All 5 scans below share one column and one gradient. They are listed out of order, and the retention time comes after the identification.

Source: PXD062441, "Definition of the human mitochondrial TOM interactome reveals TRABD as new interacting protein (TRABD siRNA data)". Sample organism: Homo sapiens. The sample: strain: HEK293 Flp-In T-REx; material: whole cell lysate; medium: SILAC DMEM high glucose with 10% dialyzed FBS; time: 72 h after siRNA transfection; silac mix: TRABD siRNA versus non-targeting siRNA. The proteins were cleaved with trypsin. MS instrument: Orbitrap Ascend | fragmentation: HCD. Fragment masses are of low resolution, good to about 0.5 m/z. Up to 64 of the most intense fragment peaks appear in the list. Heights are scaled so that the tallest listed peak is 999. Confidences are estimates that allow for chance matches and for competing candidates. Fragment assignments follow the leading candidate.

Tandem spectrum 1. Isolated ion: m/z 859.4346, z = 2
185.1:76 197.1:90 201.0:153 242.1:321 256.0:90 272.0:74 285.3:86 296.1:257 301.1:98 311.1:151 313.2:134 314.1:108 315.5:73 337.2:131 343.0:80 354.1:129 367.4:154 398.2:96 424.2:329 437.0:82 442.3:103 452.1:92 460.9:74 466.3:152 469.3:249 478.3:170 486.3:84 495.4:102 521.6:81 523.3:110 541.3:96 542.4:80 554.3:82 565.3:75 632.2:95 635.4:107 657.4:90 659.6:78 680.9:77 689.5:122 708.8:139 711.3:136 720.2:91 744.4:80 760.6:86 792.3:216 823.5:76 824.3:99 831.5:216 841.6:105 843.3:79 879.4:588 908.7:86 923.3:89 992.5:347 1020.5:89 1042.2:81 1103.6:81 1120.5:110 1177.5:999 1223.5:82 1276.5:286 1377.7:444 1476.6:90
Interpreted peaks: 242.1 (b3), 313.2 (a4), 337.2 (y3-NH3), 354.1 (y3), 424.2 (b5-H2O), 442.3 (b5), 452.1 (y4-NH3), 469.3 (y4), 523.3 (b6-H2O), 541.3 (b6), 632.2 (y5), 689.5 (y12^2), 792.3 (y6), 879.4 (y7), 992.5 (y8), 1120.5 (y9), 1177.5 (y10), 1276.5 (y11), 1377.7 (y12), 1476.6 (y13)
Call: GALVTVGQLSC[Carbamidomethyl]YDQAK[Label:13C(6)15N(2)]
Certainty: 0.99
Could also be: none close
Elution time: 52.8 minutes

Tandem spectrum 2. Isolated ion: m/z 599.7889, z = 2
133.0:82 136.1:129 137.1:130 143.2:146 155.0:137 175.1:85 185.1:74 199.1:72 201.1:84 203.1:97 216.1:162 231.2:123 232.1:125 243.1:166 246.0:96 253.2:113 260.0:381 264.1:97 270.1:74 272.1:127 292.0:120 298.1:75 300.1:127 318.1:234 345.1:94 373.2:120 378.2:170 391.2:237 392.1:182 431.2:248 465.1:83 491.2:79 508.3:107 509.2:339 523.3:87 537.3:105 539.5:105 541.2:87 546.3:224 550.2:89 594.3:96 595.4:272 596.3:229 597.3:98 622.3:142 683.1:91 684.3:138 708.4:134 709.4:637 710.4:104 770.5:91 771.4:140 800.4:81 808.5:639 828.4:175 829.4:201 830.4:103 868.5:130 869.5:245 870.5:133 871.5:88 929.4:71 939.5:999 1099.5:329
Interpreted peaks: 136.1 (imm. Y), 137.1 (y1-H2O), 155.0 (y1), 232.1 (a2), 260.0 (b2), 300.1 (y2-H2O), 318.1 (y2), 373.2 (b3-H2O), 391.2 (b3), 431.2 (y3), 546.3 (y4), 709.4 (y5), 710.4 (y5 isotope), 808.5 (y6), 939.5 (y7), 1099.5 (y8)
Call: VC[Carbamidomethyl]MVYDLYK[Label:13C(6)15N(2)]
Certainty: 0.99
Could also be: none close
Elution time: 49.6 minutes

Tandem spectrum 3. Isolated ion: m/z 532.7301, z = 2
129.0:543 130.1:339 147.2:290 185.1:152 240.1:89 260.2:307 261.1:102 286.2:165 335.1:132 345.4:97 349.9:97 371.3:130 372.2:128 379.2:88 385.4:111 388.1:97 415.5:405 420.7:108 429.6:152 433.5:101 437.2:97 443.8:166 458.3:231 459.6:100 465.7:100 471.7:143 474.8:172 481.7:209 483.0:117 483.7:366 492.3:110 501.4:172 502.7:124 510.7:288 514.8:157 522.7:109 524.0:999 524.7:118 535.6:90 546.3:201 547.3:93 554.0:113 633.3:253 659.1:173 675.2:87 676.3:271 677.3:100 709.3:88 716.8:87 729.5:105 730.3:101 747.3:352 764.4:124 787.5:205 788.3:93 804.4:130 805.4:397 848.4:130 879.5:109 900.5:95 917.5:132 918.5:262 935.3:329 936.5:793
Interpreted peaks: 185.1 (y1), 286.2 (y2), 524.0 (precursor-H2O^2), 546.3 (y4), 547.3 (y4 isotope), 633.3 (y5), 747.3 (y6), 848.4 (y7), 935.3 (y8)
Call: ESTNSMETR[Label:13C(6)15N(4)]
Certainty: 0.99
Could also be: none close
Elution time: 12.5 minutes

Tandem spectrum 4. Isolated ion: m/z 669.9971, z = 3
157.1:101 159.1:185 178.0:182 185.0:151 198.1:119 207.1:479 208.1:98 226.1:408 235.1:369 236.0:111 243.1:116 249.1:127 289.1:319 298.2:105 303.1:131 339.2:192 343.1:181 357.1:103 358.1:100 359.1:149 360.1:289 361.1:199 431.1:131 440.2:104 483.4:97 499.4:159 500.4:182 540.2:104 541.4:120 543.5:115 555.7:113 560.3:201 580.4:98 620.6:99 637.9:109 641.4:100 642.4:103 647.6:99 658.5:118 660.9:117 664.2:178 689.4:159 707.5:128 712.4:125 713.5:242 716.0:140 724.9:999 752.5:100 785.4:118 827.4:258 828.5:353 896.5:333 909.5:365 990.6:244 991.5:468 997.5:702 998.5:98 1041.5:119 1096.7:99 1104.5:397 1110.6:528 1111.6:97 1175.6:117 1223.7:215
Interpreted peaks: 289.1 (b2), 298.2 (y2), 360.1 (b3), 431.1 (b4), 483.4 (y4-NH3), 499.4 (y9^2), 500.4 (y4), 560.3 (b5), 664.2 (precursor-H2O^3), 716.0 (y13-H2O^2), 724.9 (y13^2), 752.5 (y6), 785.4 (b7), 896.5 (y8), 997.5 (y9), 998.5 (y9 isotope), 1110.6 (y10), 1111.6 (y10 isotope), 1223.7 (y11)
Call: C[Carbamidomethyl]QAAEPQIITGSHDTTIR[Label:13C(6)15N(4)]
Certainty: 0.99
Could also be: none close
Elution time: 39.9 minutes

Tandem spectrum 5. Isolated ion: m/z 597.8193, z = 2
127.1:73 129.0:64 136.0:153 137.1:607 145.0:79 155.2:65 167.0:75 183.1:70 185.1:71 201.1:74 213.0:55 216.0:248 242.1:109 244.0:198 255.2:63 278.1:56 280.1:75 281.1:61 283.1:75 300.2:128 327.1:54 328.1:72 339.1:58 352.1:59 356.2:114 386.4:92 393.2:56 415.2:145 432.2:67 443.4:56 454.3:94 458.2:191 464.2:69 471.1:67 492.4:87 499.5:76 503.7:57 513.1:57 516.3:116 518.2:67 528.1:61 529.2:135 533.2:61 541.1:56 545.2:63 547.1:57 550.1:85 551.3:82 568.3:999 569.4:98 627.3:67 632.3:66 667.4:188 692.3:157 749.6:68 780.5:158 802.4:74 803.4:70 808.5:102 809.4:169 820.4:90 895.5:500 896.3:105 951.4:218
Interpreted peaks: 137.1 (y1-H2O), 155.2 (y1), 242.1 (y2), 283.1 (b2-NH3), 300.2 (b2), 339.1 (y3-NH3), 356.2 (y3), 415.2 (b3), 471.1 (y4), 516.3 (y9^2), 568.3 (y5), 569.4 (y5 isotope), 627.3 (b5), 667.4 (y6), 780.5 (y7), 895.5 (y8), 896.3 (y8 isotope)
Call: YK[Label:13C(6)15N(2)]DLVPDNSK[Label:13C(6)15N(2)]
Certainty: 0.99
Could also be: none close
Elution time: 23.0 minutes